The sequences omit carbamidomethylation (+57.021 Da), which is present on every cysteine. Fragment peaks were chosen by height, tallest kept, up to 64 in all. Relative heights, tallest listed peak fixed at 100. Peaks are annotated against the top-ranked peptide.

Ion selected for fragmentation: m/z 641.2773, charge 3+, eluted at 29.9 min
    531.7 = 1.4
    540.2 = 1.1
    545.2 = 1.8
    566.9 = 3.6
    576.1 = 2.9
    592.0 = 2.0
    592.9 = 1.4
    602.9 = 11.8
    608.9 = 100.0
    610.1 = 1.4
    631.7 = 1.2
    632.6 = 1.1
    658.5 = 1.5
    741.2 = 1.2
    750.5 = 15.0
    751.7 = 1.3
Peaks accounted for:
mz,ion
750.5,y14++
566.9,y16+++
608.9,prec-H3PO4+++
ID: GS[Phospho]PTPSPRPGS[Phospho]PVPGSER - 0.70 / GSPT[Phospho]PSPRPGS[Phospho]PVPGSER - 0.10
Localization is not certain.
Neutral mass: 1920.810 Da

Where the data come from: Sampled organism(s): Mus musculus. Cleavage enzyme: trypsin. Spectra were recorded on LTQ Orbitrap using CID fragmentation. Fragment m/z values are accurate only to about 0.5.